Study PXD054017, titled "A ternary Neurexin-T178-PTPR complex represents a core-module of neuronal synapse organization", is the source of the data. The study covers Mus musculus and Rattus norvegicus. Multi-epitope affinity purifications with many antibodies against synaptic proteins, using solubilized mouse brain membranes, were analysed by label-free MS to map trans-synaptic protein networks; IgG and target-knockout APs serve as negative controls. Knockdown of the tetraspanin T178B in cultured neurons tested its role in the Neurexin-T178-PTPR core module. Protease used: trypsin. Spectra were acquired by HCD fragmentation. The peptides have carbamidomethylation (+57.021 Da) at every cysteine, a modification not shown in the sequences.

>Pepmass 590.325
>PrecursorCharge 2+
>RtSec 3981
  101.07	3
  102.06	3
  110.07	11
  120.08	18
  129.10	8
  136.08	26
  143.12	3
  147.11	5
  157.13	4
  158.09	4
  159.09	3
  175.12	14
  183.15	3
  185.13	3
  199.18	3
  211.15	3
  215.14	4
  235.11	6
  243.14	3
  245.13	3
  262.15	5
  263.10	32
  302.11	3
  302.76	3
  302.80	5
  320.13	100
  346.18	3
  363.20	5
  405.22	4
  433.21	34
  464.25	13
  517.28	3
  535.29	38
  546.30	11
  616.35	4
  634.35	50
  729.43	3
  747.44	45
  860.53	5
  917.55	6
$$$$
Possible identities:
1) [+27.9949]-AYGLLVATTSR, fairly high, 90%
Mods: formylation on the N-terminus
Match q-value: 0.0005
Measured neutral mass: 1178.635 Da
Order taken from the database: A1-Y2
Labelled peaks:
mz,ion
175.12,y1
262.15,y2
363.20,y3
464.25,y4
535.29,y5
634.35,y6
747.44,y7
860.53,y8
917.55,y9
263.10,b2
320.13,b3
433.21,b4
546.30,b5
158.09,y1-NH3
245.13,y2-NH3
346.18,y3-NH3
517.28,y5-H2O
616.35,y6-H2O
729.43,y7-H2O
302.11,b3-H2O
235.11,a2
405.22,a4
136.08,Y immonium